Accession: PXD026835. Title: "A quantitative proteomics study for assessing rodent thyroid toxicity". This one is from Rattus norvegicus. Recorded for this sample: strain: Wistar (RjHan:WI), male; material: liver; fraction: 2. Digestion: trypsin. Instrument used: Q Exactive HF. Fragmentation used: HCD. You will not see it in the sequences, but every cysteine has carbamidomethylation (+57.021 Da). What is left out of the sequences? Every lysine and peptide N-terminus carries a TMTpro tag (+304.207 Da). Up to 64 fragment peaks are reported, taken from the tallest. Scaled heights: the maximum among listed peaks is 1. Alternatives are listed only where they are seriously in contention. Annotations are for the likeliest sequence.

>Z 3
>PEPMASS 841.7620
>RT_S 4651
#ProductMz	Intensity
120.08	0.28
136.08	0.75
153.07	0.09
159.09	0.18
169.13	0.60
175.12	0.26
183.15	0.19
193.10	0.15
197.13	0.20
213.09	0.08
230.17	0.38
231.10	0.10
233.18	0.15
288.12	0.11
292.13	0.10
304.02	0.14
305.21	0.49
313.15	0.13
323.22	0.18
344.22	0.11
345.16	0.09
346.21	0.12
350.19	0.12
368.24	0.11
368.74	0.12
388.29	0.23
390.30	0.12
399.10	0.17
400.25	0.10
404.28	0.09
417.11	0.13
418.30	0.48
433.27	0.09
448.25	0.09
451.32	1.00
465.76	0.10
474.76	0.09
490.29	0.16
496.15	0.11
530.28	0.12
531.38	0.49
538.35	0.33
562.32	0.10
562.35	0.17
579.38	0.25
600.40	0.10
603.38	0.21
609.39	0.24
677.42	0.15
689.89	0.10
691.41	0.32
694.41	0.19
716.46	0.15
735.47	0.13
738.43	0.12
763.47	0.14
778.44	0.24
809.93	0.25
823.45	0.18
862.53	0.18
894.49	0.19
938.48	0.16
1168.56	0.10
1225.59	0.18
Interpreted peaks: y1 at 451.32 | y2 at 579.38 | y3 at 694.41 | y4 at 823.45 | y5 at 894.49 | b1 at 418.30 | b2 at 531.38 | b3 at 691.41 | b4 at 778.44 | b5 at 938.48 | b7 at 1168.56 | b8 at 1225.59 | y2-NH3 at 562.35 | a1 at 390.30 | int(TEG) at 288.12 | imm. Y at 136.08 | whole tag at 305.21
Sequence: IICSCTEGYQLAEDQK - 99%
Monoisotopic mass: 2522.2642 Da
Error: -0.0 ppm
Intensity explained: 42%
Bond coverage: 12 of 15
Protein match: Coagulation factor IX (F9, P16296)
Residues: 146-161
Measured neutral mass: 2522.264 Da